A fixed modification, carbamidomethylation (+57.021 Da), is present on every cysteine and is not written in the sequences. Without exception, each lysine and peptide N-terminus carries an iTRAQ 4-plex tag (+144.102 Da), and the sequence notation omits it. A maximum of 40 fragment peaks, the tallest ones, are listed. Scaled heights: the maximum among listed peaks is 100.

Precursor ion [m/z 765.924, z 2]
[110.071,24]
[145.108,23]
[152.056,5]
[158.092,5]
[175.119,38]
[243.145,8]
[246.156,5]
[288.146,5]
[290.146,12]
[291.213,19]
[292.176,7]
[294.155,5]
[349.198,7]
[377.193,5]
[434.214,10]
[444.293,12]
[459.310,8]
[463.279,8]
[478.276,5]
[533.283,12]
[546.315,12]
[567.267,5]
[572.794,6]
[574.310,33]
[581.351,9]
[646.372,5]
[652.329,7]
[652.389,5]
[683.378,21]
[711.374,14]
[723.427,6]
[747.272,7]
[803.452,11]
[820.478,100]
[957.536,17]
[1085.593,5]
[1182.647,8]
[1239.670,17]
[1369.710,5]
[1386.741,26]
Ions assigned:
ion	m/z
y1 +R	175.12
y4 +GVL	444.29
y5 +H	581.35
y6 +A	652.39
y7 +A	723.43
y8 +P	820.48
y9 +H	957.54
y10 +Q	1085.59
y11 +P	1182.65
y12 +G	1239.67
b1 +F	292.18
b2 +G	349.20
b4 +PQ	574.31
b5 +H	711.37
b10++	572.79
y1-NH3	158.09
y8-NH3	803.45
a4	546.32
a5	683.38
internal-HGV	294.16
internal-HPAA	377.19
internal-QHPA	434.21
internal-PAAHGV	533.28
immonium H	110.07
cleaved tag	145.11
Top candidate: FGPQHPAAHGVLR
Certainty: firm
Could also be: none in contention
Modifications: only the fixed ones
Calculated mass: 1529.8337 Da
Share of listed intensity explained: 76%
Cleavages seen: 11 of 12
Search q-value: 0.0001
Organism: Mus musculus
Specificity: one end was not made by the enzyme

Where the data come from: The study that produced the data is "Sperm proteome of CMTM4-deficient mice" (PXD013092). Organism: Mus musculus. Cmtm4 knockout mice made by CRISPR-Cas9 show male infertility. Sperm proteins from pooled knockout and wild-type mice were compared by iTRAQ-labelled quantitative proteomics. Experimental condition: material: sperm; itraq mix: Cmtm4 knockout and wild type. Enzymatic digestion was performed using trypsin. The measurements were made on Q Exactive.